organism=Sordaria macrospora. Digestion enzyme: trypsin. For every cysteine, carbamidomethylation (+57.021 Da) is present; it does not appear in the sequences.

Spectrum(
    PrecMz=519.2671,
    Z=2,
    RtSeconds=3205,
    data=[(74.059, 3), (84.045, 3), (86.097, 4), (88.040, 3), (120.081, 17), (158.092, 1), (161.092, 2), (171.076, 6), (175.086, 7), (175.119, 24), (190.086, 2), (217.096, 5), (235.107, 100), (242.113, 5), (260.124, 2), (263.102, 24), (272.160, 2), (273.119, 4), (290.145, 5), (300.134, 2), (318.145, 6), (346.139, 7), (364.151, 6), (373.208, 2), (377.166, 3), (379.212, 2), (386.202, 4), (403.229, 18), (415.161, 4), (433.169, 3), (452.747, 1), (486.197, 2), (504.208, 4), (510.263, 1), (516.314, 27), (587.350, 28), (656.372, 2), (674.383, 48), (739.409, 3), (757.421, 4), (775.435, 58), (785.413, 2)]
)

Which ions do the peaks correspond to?
175.119	y1
290.145	y2
403.229	y3
516.314	y4
587.350	y5
674.383	y6
775.435	y7
263.102	b2
364.151	b3
158.092	y1-17
273.119	y2-17
386.202	y3-17
656.372	y6-18
757.421	y7-18
379.212	y7-18(2+)
452.747	y8-18(2+)
346.139	b3-18
433.169	b4-18
504.208	b5-18
88.040	a1
235.107	a2
510.263	precursor-18(2+)
242.113	int(TSA-18)
260.124	int(TSA)
272.160	int(SAI)
373.208	int(TSAI)
74.059	Imm-T
86.097	Imm-L/I
120.081	Imm-F

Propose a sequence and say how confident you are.
DFTSAIIDR [secure]

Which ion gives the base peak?
Peak at m/z 235.107, assigned a2: the first 2 residues (DF), charge 1+, minus CO.

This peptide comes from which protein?
Isocitrate dehydrogenase [NAD] subunit 2, mitochondrial (SMACR_00855, A0A8S9A8N9), residues 370 to 378.